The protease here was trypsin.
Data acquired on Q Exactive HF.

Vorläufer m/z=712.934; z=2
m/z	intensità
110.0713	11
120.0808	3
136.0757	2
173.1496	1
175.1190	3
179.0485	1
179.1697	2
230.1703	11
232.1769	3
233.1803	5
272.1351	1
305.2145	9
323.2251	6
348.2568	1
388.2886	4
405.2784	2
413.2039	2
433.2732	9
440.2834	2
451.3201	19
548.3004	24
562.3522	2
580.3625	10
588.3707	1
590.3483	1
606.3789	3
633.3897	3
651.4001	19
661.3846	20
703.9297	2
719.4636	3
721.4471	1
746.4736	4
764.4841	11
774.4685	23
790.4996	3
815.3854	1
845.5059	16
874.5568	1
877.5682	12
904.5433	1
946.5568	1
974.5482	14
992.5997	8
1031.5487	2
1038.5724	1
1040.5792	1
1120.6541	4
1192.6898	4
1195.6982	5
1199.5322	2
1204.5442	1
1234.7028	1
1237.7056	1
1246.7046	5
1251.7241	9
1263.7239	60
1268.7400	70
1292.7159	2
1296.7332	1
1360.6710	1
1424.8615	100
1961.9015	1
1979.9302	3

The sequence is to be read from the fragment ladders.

Precursor m/z 712.934, charge 2+, neutral mass 1423.853 Da.

y series from the C-terminal end, starting value H2O + H+ (19.018):
y1 451.3201: +432.3023 = K(+304.21)
y2 580.3625: +129.0424 = E
y3 651.4001: +71.0376 = A
y4 764.4841: +113.0840 = L/I
y5 877.5682: +113.0841 = L/I
y6 992.5997: +115.0315 = D
Last y ion to MH+: 432.26 = Q with the terminal +304.21

b ions, from the N-terminus, starting at a proton (1.007):
b1 433.2732: +432.2659 = Q with the terminal +304.21
b2 548.3004: +115.0272 = D
b3 661.3846: +113.0842 = L/I
b4 774.4685: +113.0839 = L/I
b5 845.5059: +71.0374 = A
b6 974.5482: +129.0423 = E
MH+ less water exceeds the last b ion by 432.30, corresponding to K(+304.21)

The matching peptide is (+304.21)-QDLLAEK(+304.21); 1423.853 Da is its calculated mass. Caveat: nothing in these steps tells L from I.

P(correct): 0.99
Peaks accounted for:
- prec, 1424.8615
- b2, 548.3004
- b4, 774.4685
- b3, 661.3846
- y3, 651.4001
- y1, 451.3201
- b5, 845.5059
- b6, 974.5482
- y5, 877.5682
- y4, 764.4841
- y2, 580.3625
- whole tag, 305.2145
- b1, 433.2732
- y6, 992.5997
- y4-18, 746.4736
- a3, 633.3897
- prec-18(2+), 703.9297
- a1, 405.2784
- y2-18, 562.3522
- a6, 946.5568